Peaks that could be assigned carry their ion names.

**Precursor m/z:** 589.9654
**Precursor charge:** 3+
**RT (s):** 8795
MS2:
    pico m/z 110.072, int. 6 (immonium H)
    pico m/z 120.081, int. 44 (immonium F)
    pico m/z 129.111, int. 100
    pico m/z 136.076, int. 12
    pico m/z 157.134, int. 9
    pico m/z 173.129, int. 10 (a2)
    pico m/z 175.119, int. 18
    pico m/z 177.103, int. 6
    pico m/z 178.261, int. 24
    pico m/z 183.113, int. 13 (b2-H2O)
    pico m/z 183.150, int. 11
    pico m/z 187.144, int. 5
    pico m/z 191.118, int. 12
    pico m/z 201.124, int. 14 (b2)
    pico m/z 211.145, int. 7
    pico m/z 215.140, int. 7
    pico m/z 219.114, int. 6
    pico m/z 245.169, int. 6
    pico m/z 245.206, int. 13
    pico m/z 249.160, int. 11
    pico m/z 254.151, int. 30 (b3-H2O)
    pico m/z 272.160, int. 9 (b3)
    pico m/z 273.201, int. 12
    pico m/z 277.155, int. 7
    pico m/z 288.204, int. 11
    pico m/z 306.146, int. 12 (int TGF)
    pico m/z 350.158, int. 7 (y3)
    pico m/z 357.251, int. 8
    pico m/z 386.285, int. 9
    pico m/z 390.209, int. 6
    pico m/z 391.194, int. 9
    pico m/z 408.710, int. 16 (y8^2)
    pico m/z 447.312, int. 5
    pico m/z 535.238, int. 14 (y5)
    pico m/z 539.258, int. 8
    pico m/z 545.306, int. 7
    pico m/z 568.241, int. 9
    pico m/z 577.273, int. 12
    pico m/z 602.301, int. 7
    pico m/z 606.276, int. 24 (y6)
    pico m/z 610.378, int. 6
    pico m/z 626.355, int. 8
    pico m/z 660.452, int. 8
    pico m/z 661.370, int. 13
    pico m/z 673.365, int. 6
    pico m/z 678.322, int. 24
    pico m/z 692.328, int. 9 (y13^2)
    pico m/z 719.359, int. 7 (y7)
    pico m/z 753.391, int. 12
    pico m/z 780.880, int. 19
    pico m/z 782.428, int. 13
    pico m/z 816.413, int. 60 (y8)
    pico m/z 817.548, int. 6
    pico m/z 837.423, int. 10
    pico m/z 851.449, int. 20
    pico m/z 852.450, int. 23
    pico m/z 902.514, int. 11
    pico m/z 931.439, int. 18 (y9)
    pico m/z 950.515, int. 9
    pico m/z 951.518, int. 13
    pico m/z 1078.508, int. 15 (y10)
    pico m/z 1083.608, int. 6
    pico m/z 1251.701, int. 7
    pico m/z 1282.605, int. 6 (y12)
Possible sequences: {"LSAITGFFDPLAGQHHG": 0.99}
Modified residues: none; Calculated monoisotopic mass: 1766.8740 Da; Bond coverage: 11 of 16; From protein: Hypothetical conserved protein (RHE_CH00454, Q2KD11); Species: Rhizobium etli; Precursor neutral mass: 1766.874 Da

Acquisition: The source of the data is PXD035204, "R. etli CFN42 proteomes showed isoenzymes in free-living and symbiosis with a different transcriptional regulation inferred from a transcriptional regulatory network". The sample originates from Rhizobium etli CFN 42. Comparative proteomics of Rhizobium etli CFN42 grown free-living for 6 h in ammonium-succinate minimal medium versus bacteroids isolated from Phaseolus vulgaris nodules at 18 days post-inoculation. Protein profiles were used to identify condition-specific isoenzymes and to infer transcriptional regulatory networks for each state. The sample: strain: CFN42; material: free-living cells; setting: free-living culture; time: 6 h growth; medium: minimal medium with ammonium chloride and succinate. Enzymatic digestion was performed using trypsin. Instrument = LTQ; fragmentation = HCD.